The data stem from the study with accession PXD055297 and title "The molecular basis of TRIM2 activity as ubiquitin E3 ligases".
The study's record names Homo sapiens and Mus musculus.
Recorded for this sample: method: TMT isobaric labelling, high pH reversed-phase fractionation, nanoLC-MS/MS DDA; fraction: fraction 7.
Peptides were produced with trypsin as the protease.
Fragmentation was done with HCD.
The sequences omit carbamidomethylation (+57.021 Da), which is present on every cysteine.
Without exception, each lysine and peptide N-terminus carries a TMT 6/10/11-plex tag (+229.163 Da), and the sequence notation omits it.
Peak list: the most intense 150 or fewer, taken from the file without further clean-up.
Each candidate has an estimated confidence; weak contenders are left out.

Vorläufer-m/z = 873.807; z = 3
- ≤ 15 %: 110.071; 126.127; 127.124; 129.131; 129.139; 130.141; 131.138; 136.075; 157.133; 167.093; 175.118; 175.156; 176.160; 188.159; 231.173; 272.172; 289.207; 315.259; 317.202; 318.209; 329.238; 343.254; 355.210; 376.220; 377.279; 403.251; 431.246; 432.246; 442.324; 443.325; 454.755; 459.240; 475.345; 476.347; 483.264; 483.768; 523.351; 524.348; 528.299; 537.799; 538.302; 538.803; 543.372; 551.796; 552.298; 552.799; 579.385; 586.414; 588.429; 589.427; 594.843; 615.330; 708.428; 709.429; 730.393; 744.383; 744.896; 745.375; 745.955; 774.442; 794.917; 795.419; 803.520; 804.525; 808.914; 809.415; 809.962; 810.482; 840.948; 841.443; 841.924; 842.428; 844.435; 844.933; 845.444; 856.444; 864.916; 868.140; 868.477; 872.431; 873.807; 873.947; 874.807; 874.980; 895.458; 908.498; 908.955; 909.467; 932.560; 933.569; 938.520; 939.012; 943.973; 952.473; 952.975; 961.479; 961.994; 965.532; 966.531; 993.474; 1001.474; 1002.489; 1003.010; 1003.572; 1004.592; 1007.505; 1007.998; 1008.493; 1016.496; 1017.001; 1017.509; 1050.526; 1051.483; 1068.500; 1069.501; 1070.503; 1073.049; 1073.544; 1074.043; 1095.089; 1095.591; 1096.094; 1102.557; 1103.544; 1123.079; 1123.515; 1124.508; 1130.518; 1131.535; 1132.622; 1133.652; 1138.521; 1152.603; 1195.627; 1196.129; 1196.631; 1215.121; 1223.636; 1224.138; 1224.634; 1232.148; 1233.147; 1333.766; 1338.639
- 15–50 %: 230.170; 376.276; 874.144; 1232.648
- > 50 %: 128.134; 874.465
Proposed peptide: SNPSEQEEKEAESQLVK
Probability: 99%
Elemental formula: C103[13C]12H190N25[15N]3O40; Share of listed intensity explained: 48%; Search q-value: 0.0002; From protein: DnaJ homolog subfamily C member 3 (Dnajc3, Q91YW3); Protein positions: 134-150; Species: Mus musculus; Precursor neutral mass: 2618.399 Da; Residues the ladder does not order: Q6-E7, K9-E10
Peak assignments: reporter ion at 128.134 | tag ion at 230.170 | y1 at 376.276 | b2 at 431.246 | reporter ion at 131.138 | reporter ion at 129.131 | reporter ion at 126.127 | b1 at 317.202 | b14²⁺ isotope at 1017.001 | reporter ion at 130.141 | y15²⁺ isotope at 1095.591 | y1 isotope at 377.279 | y2 at 475.345 | prec³⁺ at 873.807 | reporter ion at 127.124 | b14²⁺ 2nd isotope at 1017.509 | y5 at 803.520 | b10²⁺ isotope at 809.415 | y3 at 588.429 | b14²⁺ at 1016.496 | a2 at 403.251 | b10²⁺ at 808.914 | tag ion isotope at 231.173 | a1 at 289.207 | y15²⁺ at 1095.089 | reporter ion at 129.139 | prec-NH3³⁺ isotope at 868.477 | b11²⁺ at 844.435 | b11²⁺ isotope at 844.933 | prec-NH3³⁺ at 868.140 | b7 at 1001.474 | b4 at 615.330 | y15²⁺ 2nd isotope at 1096.094 | y5 isotope at 804.525 | b12²⁺ at 908.955 | b13²⁺ isotope at 952.975 | b2 isotope at 432.246 | b8 at 1130.518 | y15³⁺ at 730.393 | y6 at 932.560 | b15²⁺ at 1073.049 | b3 at 528.299 | b13²⁺ at 952.473 | y6 isotope at 933.569 | y3 isotope at 589.427 | y2 isotope at 476.347 | y12²⁺ at 938.520